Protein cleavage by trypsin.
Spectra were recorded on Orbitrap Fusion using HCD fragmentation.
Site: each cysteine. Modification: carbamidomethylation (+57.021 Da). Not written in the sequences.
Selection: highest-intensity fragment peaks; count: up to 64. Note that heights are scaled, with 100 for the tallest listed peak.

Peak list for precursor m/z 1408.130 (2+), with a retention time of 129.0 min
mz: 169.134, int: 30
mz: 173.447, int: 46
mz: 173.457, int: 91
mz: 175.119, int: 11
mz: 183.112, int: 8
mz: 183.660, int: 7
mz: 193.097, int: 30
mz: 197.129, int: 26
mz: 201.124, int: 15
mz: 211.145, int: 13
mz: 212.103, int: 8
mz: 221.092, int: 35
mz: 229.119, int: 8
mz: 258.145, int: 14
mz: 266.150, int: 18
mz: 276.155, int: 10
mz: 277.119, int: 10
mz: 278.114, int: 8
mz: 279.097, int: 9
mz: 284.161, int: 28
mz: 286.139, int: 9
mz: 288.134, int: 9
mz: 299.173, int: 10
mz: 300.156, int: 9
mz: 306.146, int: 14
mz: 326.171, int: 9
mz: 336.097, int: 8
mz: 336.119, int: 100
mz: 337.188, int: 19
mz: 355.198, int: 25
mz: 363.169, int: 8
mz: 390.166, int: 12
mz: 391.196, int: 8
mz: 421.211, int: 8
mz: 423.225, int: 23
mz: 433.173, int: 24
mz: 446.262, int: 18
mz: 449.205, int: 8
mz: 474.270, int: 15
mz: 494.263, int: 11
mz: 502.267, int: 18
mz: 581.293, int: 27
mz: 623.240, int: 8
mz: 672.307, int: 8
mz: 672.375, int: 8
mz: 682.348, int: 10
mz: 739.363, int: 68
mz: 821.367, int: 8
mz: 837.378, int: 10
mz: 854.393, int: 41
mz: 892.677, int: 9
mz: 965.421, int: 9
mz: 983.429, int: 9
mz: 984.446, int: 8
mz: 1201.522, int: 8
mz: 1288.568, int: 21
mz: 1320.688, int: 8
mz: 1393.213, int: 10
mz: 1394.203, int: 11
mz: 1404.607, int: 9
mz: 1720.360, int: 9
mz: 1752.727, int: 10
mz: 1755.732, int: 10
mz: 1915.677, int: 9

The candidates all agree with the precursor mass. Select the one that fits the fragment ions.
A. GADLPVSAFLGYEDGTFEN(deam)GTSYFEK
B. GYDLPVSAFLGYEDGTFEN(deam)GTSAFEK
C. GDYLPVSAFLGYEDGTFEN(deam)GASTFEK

Select B (GYDLPVSAFLGYEDGTFEN(deam)GTSAFEK). b and y ions matched to peaks: 2 for A, 13 for B and 10 for C.

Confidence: 0.99
Assigned peaks: 193.097 a(2); 221.092 b(2); 258.145 y(2)-H2O; 266.150 internal PVS-H2O; 276.155 y(2); 284.161 internal PVS; 288.134 internal SAF-H2O; 306.146 internal SAF; 326.171 internal DLP; 336.119 b(3); 355.198 internal PVSA; 421.211 a(4); 423.225 y(3); 449.205 b(4); 494.263 y(4); 502.267 internal PVSAF; 581.293 y(5); 682.348 y(6); 739.363 y(7); 854.393 y(8); 965.421 y(9)-H2O; 983.429 y(9); 1288.568 y(12); 1752.727 y(16)